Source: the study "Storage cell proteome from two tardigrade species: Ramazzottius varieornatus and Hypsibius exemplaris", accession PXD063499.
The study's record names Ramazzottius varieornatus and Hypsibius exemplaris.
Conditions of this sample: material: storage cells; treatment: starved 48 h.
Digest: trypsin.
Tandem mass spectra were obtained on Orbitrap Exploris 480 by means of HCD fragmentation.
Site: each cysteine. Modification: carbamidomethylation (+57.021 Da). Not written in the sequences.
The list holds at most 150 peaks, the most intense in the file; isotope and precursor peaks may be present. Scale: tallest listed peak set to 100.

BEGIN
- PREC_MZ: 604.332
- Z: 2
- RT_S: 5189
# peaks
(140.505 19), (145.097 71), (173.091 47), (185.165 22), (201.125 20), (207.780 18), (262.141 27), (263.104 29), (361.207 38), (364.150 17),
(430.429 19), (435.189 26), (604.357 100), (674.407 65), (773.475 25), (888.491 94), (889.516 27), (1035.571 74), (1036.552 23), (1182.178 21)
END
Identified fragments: 262.141 [y2], 361.207 [y3], 674.407 [y6], 773.475 [y7], 888.491 [y8], 1035.571 [y9], 173.091 [b2], 435.189 [b4], 145.097 [a2], 263.104 [internal FD], 364.150 [internal TFD]
Best match: ATFDVTLVVDK
Posterior probability: 99%
PTMs: none; Calculated monoisotopic mass: 1206.6496 Da; Explained intensity: 66%; Bonds covered: 6 of 10; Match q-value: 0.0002; Protein: Aminopeptidase (RvY_13252-1, A0A1D1VRB1); Residues: 246-256; Taxon: Ramazzottius varieornatus; Order taken from the database: A1-T2, T6-V8, D10-K11